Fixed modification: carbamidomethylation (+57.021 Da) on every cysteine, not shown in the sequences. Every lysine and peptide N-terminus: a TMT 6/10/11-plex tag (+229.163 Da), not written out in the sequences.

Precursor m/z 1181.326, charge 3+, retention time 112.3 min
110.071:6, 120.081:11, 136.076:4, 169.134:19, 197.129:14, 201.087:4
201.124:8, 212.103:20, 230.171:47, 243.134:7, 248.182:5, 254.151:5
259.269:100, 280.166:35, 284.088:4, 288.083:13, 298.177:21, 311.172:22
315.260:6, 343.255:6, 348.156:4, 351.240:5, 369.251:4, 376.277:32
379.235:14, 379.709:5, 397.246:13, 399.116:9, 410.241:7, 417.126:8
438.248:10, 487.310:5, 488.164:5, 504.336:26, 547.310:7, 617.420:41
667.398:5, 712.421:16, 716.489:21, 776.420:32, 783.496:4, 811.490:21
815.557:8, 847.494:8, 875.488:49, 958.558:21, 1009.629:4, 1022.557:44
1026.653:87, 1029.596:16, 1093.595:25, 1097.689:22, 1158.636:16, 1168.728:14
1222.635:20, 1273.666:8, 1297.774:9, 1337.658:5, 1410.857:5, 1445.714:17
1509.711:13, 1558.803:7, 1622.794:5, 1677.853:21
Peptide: IGM(+15.99)TQVFAEN(+0.98)GDLIPVTVIEAAPNVVLQK [98%]
Chemical formula: C154[13C]8H267N35[15N]2O48S
Intensity explained: 81%
Bond coverage: 20 of 28
Taxon: Bacillus subtilis
Assigned peaks:
120.081,imm F
169.134,int(PV-CO)
197.129,int(PV)
201.087,int(AE)
201.124,int(VT)
212.103,int(PN)
230.171,intact tag
243.134,int(IE)
280.166,int(PVT-H2O)
288.083,int(N(+0.98)GD)
298.177,int(PVT)
311.172,int(PNV)
315.260,a1
343.255,b1
348.156,int(FAE)
376.277,y1
397.246,int(PVTV)
410.241,int(PNVV)
417.126,int(EN(+0.98)GD)
487.310,y2-NH3
504.336,y2
547.310,b3
617.420,y3
712.421,b5-CH4SO
716.489,y4
776.420,b5
811.490,b6-CH4SO
815.557,y5
847.494,a6
875.488,b6
958.558,b7-CH4SO
1009.629,y7-NH3
1022.557,b7
1026.653,y7
1029.596,b8-CH4SO
1093.595,b8
1097.689,y8
1158.636,b9-CH4SO
1168.728,y9
1222.635,b9
1273.666,b10-CH4SO
1297.774,y10
1337.658,b10
1410.857,y11
1445.714,b12-CH4SO
1509.711,b12
1558.803,b13-CH4SO
1622.794,b13

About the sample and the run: Organism: Bacillus subtilis PY79. Sample details: strain: PY79; material: mature spores; extract: high pH reversed-phase peptide fraction; fraction: 4. Protein cleavage by trypsin. Analysis was carried out on Orbitrap Fusion.